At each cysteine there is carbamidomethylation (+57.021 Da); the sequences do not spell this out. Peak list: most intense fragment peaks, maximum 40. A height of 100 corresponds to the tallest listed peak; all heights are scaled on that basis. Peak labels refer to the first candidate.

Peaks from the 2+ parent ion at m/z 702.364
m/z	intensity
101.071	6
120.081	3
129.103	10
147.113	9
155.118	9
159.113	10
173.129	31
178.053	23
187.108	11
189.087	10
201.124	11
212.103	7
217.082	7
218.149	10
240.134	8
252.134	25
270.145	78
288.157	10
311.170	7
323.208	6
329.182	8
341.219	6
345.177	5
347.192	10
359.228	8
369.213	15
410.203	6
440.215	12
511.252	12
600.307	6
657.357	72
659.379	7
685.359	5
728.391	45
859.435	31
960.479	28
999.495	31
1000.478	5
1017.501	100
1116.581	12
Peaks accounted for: [(147.113, "y1"), (218.149, "y2"), (347.192, "y3"), (657.357, "y6"), (728.391, "y7"), (859.435, "y8"), (960.479, "y9"), (1017.501, "y10"), (1116.581, "y11"), (187.108, "b2"), (288.157, "b3"), (129.103, "y1-H2O"), (201.124, "y2-NH3"), (329.182, "y3-H2O"), (999.495, "y10-H2O"), (1000.478, "y10-NH3"), (600.307, "y12-H2O²⁺"), (270.145, "b3-H2O"), (369.213, "b4-H2O"), (159.113, "a2"), (189.087, "internal-ST"), (212.103, "internal-PN"), (311.170, "internal-PNV"), (345.177, "internal-STVG"), (440.215, "internal-PNVE"), (511.252, "internal-PNVEA")]
Putative peptide: VSTVGTMAPNVEAK 99%
Mods: none; Elemental formula: C59H102N16O21S; Monoisotopic mass: 1402.7126 Da; Intensity explained: 79%; Backbone bonds with an ion: 10 of 13; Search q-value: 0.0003; Precursor neutral mass: 1402.713 Da

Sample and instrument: The biological source of the sample is Nematostella vectensis. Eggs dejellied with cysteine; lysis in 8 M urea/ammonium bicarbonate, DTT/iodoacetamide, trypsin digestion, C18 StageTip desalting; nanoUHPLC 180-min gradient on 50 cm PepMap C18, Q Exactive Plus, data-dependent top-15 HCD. Digest: trypsin. The software merged each recognised isotope cluster into one peak at charge 1.